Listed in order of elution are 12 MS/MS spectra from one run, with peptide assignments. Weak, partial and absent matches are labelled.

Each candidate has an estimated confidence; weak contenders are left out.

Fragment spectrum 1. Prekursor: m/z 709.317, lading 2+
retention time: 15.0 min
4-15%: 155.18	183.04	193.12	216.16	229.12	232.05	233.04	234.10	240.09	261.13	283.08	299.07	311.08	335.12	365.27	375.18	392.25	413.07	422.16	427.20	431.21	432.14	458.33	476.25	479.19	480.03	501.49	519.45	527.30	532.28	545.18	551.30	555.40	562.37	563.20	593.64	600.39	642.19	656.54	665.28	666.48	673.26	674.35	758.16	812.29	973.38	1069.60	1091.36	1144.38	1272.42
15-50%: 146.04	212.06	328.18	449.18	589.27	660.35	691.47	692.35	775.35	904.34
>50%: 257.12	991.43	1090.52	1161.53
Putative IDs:
1) [Carbamidomethyl]-AQAVSEDAGGNEGR (confidence 0.65)
Peak assignments:
mz,ion
232.05,y2
532.28,y5
589.27,y6
660.35,y7
775.35,y8
904.34,y9
991.43,y10
1090.52,y11
1161.53,y12
257.12,b2
328.18,b3
427.20,b4
973.38,y10-H2O
240.09,b2-NH3
311.08,b3-NH3
812.29,b8-NH3
229.12,a2
1091.36,y11 isotope

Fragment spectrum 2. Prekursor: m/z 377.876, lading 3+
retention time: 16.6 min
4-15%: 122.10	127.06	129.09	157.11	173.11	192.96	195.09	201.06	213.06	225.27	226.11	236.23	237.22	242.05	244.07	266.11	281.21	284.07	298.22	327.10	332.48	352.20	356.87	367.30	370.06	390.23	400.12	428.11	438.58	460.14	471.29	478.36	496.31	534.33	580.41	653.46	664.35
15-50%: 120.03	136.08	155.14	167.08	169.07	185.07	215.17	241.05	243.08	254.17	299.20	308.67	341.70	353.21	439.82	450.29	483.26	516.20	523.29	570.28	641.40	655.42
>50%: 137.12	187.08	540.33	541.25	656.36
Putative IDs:
1) SR[Label:13C(6)15N(4)]FDR[Label:13C(6)15N(4)]PPAR[Label:13C(6)15N(4)] (confidence 0.99)
Order taken from the database: S1-R2, F3-D4, P7-A8
Peak assignments:
mz,ion
185.07,y1
353.21,y3
450.29,y4
308.67,y5 2+
439.82,y7 2+
254.17,b2
516.20,b4
341.70,b5 2+
390.23,b6 2+
167.08,y1-H2O
120.03,immonium F

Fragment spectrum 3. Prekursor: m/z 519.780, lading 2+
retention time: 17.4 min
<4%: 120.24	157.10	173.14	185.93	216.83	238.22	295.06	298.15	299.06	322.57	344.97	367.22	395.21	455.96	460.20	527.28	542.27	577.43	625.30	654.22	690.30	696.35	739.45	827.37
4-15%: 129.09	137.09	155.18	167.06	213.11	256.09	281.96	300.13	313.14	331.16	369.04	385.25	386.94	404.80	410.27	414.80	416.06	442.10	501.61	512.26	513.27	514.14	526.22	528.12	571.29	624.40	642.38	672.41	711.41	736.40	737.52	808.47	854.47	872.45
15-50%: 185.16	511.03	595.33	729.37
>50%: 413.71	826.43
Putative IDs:
1) LVPSQEETK[Label:13C(6)15N(2)] (confidence 0.99)
Order taken from the database: L1-V2
Peak assignments:
mz,ion
155.18,y1
256.09,y2
385.25,y3
514.14,y4
642.38,y5
729.37,y6
826.43,y7
413.71,y7 2+
213.11,b2
137.09,y1-H2O
238.22,y2-H2O
367.22,y3-H2O
624.40,y5-H2O
711.41,y6-H2O
808.47,y7-H2O
185.16,a2
511.03,p-H2O 2+
827.37,y7 isotope

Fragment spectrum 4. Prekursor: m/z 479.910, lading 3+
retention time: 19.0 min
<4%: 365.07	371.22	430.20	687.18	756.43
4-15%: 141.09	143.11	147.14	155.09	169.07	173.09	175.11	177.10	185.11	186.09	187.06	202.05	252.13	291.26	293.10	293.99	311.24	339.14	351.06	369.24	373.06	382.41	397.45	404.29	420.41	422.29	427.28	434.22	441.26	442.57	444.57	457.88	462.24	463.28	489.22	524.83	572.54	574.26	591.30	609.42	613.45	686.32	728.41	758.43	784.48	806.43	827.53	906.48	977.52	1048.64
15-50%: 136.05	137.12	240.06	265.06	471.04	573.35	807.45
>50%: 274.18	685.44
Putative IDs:
1) YEPAAVSEQGDK[Label:13C(6)15N(2)]K[Label:13C(6)15N(2)] (confidence 0.99)
Order taken from the database: Y1-E2, S7-E8, G10-D11
Peak assignments:
mz,ion
155.09,y1
291.26,y2
463.28,y4
591.30,y5
807.45,y7
404.29,y7 2+
906.48,y8
977.52,y9
489.22,y9 2+
1048.64,y10
524.83,y10 2+
293.10,b2
274.18,y2-NH3
265.06,a2
573.35,y11 2+ or y5-H2O
136.05,immonium Y

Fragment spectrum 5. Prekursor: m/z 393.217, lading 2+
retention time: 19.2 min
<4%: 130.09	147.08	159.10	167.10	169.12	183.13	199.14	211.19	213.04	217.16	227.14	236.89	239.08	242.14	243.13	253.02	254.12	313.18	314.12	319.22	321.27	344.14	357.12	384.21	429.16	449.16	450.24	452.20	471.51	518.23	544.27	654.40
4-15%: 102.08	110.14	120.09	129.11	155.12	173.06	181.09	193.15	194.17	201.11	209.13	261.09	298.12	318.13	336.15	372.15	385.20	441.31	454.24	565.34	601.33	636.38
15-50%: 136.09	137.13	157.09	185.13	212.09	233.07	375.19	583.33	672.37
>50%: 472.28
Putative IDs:
1) LAEPYGK[Label:13C(6)15N(2)] (confidence 0.99)
Order taken from the database: none
Peak assignments:
mz,ion
155.12,y1
212.09,y2
375.19,y3
472.28,y4
601.33,y5
672.37,y6
185.13,b2
137.13,y1-H2O
194.17,y2-H2O
454.24,y4-H2O
654.40,y6-H2O
167.10,b2-H2O
157.09,a2
136.09,immonium Y

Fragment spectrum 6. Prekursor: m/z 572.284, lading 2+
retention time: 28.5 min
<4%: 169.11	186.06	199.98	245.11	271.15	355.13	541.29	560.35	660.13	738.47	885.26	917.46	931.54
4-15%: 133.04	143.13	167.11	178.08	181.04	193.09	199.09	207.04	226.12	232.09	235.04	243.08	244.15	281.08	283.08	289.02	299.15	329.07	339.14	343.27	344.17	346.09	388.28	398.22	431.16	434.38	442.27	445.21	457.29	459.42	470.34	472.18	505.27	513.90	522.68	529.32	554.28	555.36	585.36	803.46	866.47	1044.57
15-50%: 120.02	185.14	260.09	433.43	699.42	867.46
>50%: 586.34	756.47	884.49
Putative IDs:
1) VC[Carbamidomethyl]QGIGMVNR[Label:13C(6)15N(4)] (confidence 0.99)
Order taken from the database: none
Peak assignments:
mz,ion
185.14,y1
299.15,y2
398.22,y3
529.32,y4
586.34,y5
699.42,y6
756.47,y7
884.49,y8
1044.57,y9
260.09,b2
388.28,b3
445.21,b4
167.11,y1-H2O
866.47,y8-H2O
867.46,y8-NH3
243.08,b2-NH3
541.29,b5-NH3
232.09,a2

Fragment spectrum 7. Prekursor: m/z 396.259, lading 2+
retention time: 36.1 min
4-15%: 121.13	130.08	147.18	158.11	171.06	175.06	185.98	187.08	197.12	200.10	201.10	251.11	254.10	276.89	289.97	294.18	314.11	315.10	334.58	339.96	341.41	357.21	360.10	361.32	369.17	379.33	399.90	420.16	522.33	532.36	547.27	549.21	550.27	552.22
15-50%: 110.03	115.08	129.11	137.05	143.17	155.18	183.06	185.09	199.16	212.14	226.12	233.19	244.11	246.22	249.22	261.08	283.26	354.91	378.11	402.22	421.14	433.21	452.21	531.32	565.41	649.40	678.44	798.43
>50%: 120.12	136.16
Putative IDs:
1) LILPEAK[Label:13C(6)15N(2)] (confidence 0.90)
Order taken from the database: P4-E5
Peak assignments:
mz,ion
155.18,y1
226.12,y2
452.21,y4
565.41,y5
678.44,y6
199.16,a2

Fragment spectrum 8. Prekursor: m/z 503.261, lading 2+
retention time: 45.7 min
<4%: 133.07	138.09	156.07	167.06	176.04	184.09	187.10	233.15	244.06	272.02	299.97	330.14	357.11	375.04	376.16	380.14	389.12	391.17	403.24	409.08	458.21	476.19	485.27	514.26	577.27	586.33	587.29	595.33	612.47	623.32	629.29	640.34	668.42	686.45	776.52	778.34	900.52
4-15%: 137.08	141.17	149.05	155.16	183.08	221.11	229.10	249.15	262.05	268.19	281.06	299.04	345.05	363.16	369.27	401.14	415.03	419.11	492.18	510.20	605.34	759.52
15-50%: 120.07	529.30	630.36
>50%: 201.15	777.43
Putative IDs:
1) DLFTC[Carbamidomethyl]TIK[Label:13C(6)15N(2)] (confidence 0.99)
Order taken from the database: D1-L2
Peak assignments:
mz,ion
155.16,y1
268.19,y2
369.27,y3
529.30,y4
630.36,y5
777.43,y6
229.10,b2
137.08,y1-H2O
759.52,y6-H2O
201.15,a2
120.07,immonium F
778.34,y6 isotope

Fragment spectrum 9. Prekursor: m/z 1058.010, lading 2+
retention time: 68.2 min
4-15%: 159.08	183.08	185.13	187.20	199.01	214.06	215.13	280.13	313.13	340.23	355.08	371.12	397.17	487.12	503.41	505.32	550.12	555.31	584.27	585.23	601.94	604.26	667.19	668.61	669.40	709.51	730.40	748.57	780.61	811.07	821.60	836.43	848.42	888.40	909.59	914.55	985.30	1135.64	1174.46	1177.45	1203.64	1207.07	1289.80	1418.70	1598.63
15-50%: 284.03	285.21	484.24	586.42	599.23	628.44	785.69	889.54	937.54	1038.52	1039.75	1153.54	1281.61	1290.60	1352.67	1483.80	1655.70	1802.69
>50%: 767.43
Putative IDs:
1) GVGVFGDMAQDTGIPADIWR[Label:13C(6)15N(4)] (confidence 0.99)
Order taken from the database: G1-G3, G13-I14, P15-A16
Peak assignments:
mz,ion
185.13,y1
371.12,y2
484.24,y3
599.23,y4
767.43,y6
937.54,y8
1038.52,y9
1153.54,y10
1281.61,y11
1352.67,y12
1483.80,y13
1598.63,y14
1655.70,y15
1802.69,y16
214.06,b3
313.13,b4
285.21,a4
604.26,a7
159.08,immonium W

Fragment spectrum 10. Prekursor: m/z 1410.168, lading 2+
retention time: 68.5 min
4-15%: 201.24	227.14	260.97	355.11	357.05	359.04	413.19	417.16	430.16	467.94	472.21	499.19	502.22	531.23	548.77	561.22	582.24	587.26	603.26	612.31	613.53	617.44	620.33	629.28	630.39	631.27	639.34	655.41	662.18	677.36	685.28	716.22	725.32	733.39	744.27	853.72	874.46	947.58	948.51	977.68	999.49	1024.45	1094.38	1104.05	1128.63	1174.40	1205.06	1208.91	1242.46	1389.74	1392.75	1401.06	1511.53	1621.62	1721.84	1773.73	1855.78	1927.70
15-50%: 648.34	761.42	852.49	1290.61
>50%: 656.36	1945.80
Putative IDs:
1) SSEMNVLIPTEGGDFNEFPVPEQFK[Label:13C(6)15N(2)] (confidence 0.90)
Order taken from the database: S1-V6, P9-D14, F15-N16, P19-V20, P21-E22, Q23-K25
Peak assignments:
mz,ion
430.16,y3
656.36,y5
852.49,y7
999.49,y8
1128.63,y9
1389.74,y11
1945.80,y17
648.34,b6
761.42,b7
874.46,b8
413.19,y3-NH3
639.34,y5-NH3
417.16,b4-H2O
531.23,b5-H2O
630.39,b6-H2O
631.27,b6-NH3
744.27,b7-NH3
620.33,a6
733.39,a7
1401.06,p-H2O 2+

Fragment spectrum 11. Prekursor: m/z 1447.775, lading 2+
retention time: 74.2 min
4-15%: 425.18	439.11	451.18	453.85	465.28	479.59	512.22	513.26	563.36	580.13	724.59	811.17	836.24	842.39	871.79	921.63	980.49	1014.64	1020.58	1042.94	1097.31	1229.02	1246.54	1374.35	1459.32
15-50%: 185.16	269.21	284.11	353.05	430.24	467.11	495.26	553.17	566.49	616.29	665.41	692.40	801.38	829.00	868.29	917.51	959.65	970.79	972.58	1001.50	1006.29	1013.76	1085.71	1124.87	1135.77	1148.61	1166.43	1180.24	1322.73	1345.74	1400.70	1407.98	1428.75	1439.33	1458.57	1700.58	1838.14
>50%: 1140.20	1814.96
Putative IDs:
1) ISTSLNPGNPVNNQIFLQEYVANLLK[Label:13C(6)15N(2)] (confidence 0.90)
Order taken from the database: I1-N6, P7-N9, P10-V11, N12-Q14, F16-L17, Q18-Y20, N23-K26
Peak assignments:
mz,ion
495.26,y4
566.49,y5
665.41,y6
1085.71,y9
1345.74,y11
1458.57,y12
1814.96,y15
1006.29,y17 2+
1140.20,y20 2+
616.29,b6
284.11,b3-H2O

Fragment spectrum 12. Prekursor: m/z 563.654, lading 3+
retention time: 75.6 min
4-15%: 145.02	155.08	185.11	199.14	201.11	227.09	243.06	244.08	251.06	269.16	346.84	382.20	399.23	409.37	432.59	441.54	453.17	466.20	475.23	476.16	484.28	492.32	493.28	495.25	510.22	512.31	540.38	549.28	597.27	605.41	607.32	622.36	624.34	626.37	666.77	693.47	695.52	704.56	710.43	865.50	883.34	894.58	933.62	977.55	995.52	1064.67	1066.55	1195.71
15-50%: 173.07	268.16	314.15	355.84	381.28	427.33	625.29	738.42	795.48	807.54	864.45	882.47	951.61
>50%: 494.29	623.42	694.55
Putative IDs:
1) DGALHMIGSLAEILLK[Label:13C(6)15N(2)] (confidence 0.98)
Order taken from the database: D1-G2, A3-L4, E12-I13, L15-K16
Peak assignments:
mz,ion
268.16,y2
381.28,y3
623.42,y5
694.55,y6
807.54,y7
894.58,y8
951.61,y9
1064.67,y10
1195.71,y11
666.77,y12 2+
173.07,b2
625.29,b6
738.42,b7
795.48,b8
882.47,b9
995.52,b10
1066.55,b11
605.41,y5-H2O
933.62,y9-H2O
607.32,b6-H2O
864.45,b9-H2O
977.55,b10-H2O
145.02,a2
597.27,a6
155.08,y1 or b2-H2O
494.29,b5 or y4
624.34,y5 isotope
626.37,b6 isotope
695.52,y6 isotope
865.50,b9-H2O isotope
883.34,b9 isotope

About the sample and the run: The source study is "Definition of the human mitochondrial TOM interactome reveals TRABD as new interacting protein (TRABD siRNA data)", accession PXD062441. Species: Homo sapiens. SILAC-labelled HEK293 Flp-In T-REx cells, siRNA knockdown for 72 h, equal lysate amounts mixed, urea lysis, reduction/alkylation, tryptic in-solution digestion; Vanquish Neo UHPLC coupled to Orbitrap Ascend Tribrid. Experimental condition: strain: HEK293 Flp-In T-REx; material: whole cell lysate; medium: SILAC DMEM high glucose with 10% dialyzed FBS; time: 72 h after siRNA transfection; silac mix: TRABD siRNA versus non-targeting siRNA. Digestion enzyme: trypsin. Instrument: Orbitrap Ascend (fragmentation by HCD). MS2 resolution: low (0.5 m/z tolerance).